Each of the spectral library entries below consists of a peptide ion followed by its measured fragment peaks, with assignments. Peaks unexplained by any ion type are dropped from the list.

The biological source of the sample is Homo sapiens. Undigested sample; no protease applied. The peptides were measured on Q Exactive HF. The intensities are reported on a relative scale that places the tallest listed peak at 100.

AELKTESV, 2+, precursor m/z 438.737
805.432,16 = y7;
787.422,14 = y7-H2O;
759.391,28 = b7;
741.379,15 = b7-H2O;
676.390,100 = y6;
672.358,11 = b6;
658.380,17 = y6-H2O;
654.348,7 = b6-H2O;
563.305,40 = y5;
545.296,5 = y5-H2O;
472.278,14 = int ELKT;
446.226,6 = int KTES;
435.210,7 = y4;
417.199,8 = y4-H2O;
343.235,5 = int LKT;
318.131,6 = int TES;
314.172,3 = b3;
242.187,16 = int LK;
231.098,7 = int TE;
205.119,24 = y2;
201.088,56 = b2;
187.108,5 = y2-H2O;
173.093,76 = a2;
118.087,25 = y1;
102.055,13 = immonium E
Match confidence: near certain

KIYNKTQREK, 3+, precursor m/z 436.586
1307.745,38 = precursor;
1179.651,100 = y9;
1162.630,22 = y9-NH3;
1066.566,84 = y8;
1049.541,15 = y8-NH3;
903.504,35 = y7;
886.478,7 = y7-NH3;
789.460,17 = y6;
772.433,2 = y6-NH3;
661.365,31 = y5;
647.389,2 = b5;
644.338,1 = y5-NH3;
643.354,3 = y5-H2O;
581.325,3 = b9++;
572.813,2 = b9-NH3++;
560.317,13 = y4;
542.306,1 = y4-H2O;
524.782,4 = y8-H2O++;
515.259,1 = int TQRE;
507.258,1 = int YNKT;
502.267,2 = b4-NH3;
432.258,3 = y3;
406.210,2 = int YNK;
405.252,1 = b3;
322.181,2 = y5-H2O++;
278.114,3 = int YN;
277.155,3 = int IY;
249.160,6 = int IY-CO;
243.146,2 = int NK;
225.160,2 = b2-NH3;
214.192,1 = a2;
147.113,2 = y1;
136.076,6 = immonium Y;
129.103,29 = y1-H2O
Match confidence: near certain